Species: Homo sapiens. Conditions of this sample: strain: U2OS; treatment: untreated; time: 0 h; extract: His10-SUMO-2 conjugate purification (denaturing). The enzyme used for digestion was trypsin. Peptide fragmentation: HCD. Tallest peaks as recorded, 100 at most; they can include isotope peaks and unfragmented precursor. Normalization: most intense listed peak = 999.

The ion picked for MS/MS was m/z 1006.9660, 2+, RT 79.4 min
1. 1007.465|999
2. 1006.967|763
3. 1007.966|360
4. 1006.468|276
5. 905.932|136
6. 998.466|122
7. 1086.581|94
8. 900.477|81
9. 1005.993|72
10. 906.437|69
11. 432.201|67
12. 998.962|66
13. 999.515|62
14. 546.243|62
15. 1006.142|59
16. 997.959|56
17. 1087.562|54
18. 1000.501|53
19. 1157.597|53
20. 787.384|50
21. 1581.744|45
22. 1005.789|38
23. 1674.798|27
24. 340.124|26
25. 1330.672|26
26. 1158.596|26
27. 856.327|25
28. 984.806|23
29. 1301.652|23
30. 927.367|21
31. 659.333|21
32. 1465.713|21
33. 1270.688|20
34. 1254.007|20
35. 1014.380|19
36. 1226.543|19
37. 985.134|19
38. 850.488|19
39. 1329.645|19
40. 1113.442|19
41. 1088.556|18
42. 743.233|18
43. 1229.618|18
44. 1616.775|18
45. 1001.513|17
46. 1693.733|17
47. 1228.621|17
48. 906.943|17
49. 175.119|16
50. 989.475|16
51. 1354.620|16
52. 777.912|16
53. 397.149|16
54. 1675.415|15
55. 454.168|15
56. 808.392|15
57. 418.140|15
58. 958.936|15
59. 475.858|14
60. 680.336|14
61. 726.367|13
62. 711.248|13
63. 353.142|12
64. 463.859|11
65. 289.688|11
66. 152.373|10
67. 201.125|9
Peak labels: y1 175.119 | b3 340.124 | b4 397.149 | y3 432.201 | b5 454.168 | y4 546.243 | y5 659.333 | b7 743.233 | y6 787.384 | b8 856.327 | y7 900.477 | y16(2+) 905.932 | y16(2+) 13C 906.437 | y16(2+) 13C2 906.943 | b9 927.367 | p-H2O(2+) 997.959 | p-NH3(2+) 998.466 | p-NH3(2+) 13C 998.962 | p(2+) 1006.967 | p(2+) 13C 1007.465 | p(2+) 13C2 1007.966 | b10 1014.380 | y9 1086.581 | b11 1113.442 | y10 1157.597 | y10 13C 1158.596 | b12 1226.543 | y11 1270.688 | b13 1354.620 | b15 1581.744 | y14 1616.775
Top hit: SDHGGC[Carbamidomethyl]ELASVLQLNPC[Carbamidomethyl]R
P(correct): 0.99
PTMs: carbamidomethylation on C6 and carbamidomethylation on C17; Molecular formula: C81H133N27O29S2; Calculated mass: 2011.9204 Da; Share of listed intensity explained: 75%; Bond coverage: 14 of 17; Source protein: DNA endonuclease RBBP8 (RBBP8, Q99708); Position in protein: 618-635; Organism: Homo sapiens; Measured neutral mass: 2011.917 Da; Residues the ladder does not order: S1-D2, C6-E7, P16-C17